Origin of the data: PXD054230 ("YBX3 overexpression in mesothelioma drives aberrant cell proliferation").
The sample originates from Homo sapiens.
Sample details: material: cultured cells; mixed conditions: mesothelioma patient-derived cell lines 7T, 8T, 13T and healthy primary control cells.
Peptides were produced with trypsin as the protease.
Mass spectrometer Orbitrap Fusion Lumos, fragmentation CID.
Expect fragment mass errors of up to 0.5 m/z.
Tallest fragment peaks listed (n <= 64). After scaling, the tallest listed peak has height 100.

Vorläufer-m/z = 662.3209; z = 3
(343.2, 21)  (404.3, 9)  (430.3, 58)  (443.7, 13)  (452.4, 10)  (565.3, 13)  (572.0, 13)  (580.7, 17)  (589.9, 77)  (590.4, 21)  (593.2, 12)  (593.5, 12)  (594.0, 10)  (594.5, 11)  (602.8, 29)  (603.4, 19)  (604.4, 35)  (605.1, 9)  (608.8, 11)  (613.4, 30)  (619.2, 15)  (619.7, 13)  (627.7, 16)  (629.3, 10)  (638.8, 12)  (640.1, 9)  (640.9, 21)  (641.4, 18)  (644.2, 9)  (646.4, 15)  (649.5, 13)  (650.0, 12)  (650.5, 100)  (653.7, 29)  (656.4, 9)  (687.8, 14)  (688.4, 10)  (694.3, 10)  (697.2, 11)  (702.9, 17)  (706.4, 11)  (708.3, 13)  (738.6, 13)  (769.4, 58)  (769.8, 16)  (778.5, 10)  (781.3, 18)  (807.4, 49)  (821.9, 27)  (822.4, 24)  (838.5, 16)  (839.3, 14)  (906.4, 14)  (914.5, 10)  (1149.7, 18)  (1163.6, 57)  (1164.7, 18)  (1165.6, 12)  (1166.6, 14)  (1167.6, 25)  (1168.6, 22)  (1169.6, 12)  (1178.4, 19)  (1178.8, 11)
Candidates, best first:
1. [+304.2071]-SEAAGSPDQGSTYSPAR (0.99)
Theoretical neutral mass: 1983.9459 Da
From protein: Chloride channel CLIC-like protein 1 (CLCC1, Q96S66)
Precursor neutral mass: 1983.941 Da
Residues the ladder does not order: S1-S6, P7-Q9, P15-R17
Matched peaks:
(343.2, 21)[y3]  (404.3, 9)[n/a]  (430.3, 58)[y4]  (443.7, 13)[n/a]  (452.4, 10)[n/a]  (565.3, 13)[n/a]  (572.0, 13)[n/a]  (580.7, 17)[n/a]  (589.9, 77)[y11++]  (590.4, 21)[n/a]  (593.2, 12)[y5]  (593.5, 12)[n/a]  (594.0, 10)[n/a]  (594.5, 11)[n/a]  (602.8, 29)[b10++]  (603.4, 19)[n/a]  (604.4, 35)[n/a]  (605.1, 9)[n/a]  (608.8, 11)[n/a]  (613.4, 30)[n/a]  (619.2, 15)[n/a]  (619.7, 13)[n/a]  (627.7, 16)[n/a]  (629.3, 10)[n/a]  (638.8, 12)[n/a]  (640.1, 9)[n/a]  (640.9, 21)[n/a]  (641.4, 18)[n/a]  (644.2, 9)[n/a]  (646.4, 15)[b11++]  (649.5, 13)[n/a]  (650.0, 12)[n/a]  (650.5, 100)[n/a]  (653.7, 29)[n/a]  (656.4, 9)[precursor-H2O+++]  (687.8, 14)[n/a]  (688.4, 10)[n/a]  (694.3, 10)[y6]  (697.2, 11)[y14++ or b12++]  (702.9, 17)[n/a]  (706.4, 11)[n/a]  (708.3, 13)[n/a]  (738.6, 13)[n/a]  (769.4, 58)[b13-H2O++]  (769.8, 16)[n/a]  (778.5, 10)[b13++]  (781.3, 18)[y7]  (807.4, 49)[b6]  (821.9, 27)[b14++]  (822.4, 24)[n/a]  (838.5, 16)[y8]  (839.3, 14)[n/a]  (906.4, 14)[n/a]  (914.5, 10)[n/a]  (1149.7, 18)[n/a]  (1163.6, 57)[n/a]  (1164.7, 18)[n/a]  (1165.6, 12)[n/a]  (1166.6, 14)[n/a]  (1167.6, 25)[n/a]  (1168.6, 22)[n/a]  (1169.6, 12)[n/a]  (1178.4, 19)[y11]  (1178.8, 11)[n/a]